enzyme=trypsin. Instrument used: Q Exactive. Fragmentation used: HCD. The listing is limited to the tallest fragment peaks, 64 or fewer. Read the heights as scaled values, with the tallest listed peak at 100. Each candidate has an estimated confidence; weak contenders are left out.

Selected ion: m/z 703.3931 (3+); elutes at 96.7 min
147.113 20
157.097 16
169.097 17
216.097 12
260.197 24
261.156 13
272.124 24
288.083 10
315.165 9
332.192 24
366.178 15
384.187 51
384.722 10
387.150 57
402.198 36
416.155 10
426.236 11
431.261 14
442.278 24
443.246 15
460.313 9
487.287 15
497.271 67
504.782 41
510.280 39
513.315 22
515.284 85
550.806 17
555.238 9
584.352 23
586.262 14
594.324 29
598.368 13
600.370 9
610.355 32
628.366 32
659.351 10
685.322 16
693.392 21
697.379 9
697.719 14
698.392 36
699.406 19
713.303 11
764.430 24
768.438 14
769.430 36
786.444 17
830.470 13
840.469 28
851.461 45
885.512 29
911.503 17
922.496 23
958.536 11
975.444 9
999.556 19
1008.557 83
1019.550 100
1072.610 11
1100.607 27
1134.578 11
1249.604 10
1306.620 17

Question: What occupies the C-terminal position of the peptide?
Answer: R (arginine).

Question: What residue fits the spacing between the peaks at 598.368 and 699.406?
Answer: A difference of 101.038 is observed; it matches threonine (T), residue mass 101.048.

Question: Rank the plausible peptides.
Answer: LRGTAVTSVNTPAAANAAPVAR, 99%

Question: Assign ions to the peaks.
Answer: VNT internal = 315.165, NTPA internal = 384.187, b8-18^2 = 384.722, TSVN internal = 402.198, y4 = 442.278, y11^2 = 504.782, y5 = 513.315, b11^2 = 550.806, y6 = 584.352, b6 = 598.368, precursor-18^3 = 697.379, precursor-17^3 = 697.719, y7 = 698.392, b7 = 699.406, b8-18 = 768.438, y8 = 769.430, b8 = 786.444, y9 = 840.469, b9 = 885.512, y10 = 911.503, b10 = 999.556, y11 = 1008.557, a11 = 1072.610, b11 = 1100.607

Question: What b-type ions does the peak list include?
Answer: b6, b7, b8, b9, b10 and b11.

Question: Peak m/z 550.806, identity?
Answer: The peak at m/z 550.806 comes from b11^2, that is, the first 11 residues (LRGTAVTSVNT), charge 2+.

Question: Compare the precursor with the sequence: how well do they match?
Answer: Theoretical m/z 703.3905; mass error +3.6 ppm.

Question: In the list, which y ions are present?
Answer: y4, y5, y6, y7, y8, y9, y10 and y11.